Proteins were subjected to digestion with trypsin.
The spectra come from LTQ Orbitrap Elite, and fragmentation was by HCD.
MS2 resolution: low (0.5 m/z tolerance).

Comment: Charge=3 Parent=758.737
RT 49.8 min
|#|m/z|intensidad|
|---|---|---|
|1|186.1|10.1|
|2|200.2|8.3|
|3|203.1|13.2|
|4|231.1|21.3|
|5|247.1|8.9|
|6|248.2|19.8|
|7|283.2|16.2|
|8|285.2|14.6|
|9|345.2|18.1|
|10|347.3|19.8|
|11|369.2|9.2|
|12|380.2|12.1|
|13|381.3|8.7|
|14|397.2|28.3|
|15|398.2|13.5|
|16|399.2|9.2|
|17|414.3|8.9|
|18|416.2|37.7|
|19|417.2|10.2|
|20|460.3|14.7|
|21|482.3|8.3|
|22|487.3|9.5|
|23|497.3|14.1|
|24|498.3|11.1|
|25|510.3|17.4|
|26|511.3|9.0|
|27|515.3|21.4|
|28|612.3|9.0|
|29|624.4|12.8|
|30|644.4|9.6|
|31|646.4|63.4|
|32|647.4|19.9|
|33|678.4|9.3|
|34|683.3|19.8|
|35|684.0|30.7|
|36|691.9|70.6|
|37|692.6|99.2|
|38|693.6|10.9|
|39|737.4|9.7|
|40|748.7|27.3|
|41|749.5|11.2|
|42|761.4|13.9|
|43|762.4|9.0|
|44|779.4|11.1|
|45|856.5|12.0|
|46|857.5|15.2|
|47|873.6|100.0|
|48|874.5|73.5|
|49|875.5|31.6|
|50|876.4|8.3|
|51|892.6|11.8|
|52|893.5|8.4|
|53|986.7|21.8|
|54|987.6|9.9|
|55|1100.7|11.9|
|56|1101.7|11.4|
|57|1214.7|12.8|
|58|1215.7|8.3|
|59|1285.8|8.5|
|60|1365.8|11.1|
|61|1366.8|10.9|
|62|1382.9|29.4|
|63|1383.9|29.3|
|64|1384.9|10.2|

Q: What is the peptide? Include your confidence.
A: TENAVYTLPANNINIGEIVTK
Confidence: 99%
Next best: n/a

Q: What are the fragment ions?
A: 873.6 is y8, 691.9 is y13(2+), 646.4 is y6, 416.2 is b4, 1382.9 is y13, 1383.9 is y13 iso1, 748.7 is y14(2+), 986.7 is y9, 515.3 is b5, 647.4 is y6 iso1, 347.3 is y3, 248.2 is y2, 345.2 is b3, 460.3 is y4, 497.3 is b5-H2O, 761.4 is b7-H2O, 203.1 is a2, 1214.7 is y11, 1100.7 is y10, 892.6 is b8, 1365.8 is y13-NH3, 779.4 is b7, 1366.8 is y13-NH3 iso1, 417.2 is b4 iso1, 987.6 is y9 iso1, 487.3 is a5, 678.4 is b6, 1285.8 is y12, 893.5 is b8 iso1, 1215.7 is y11 iso1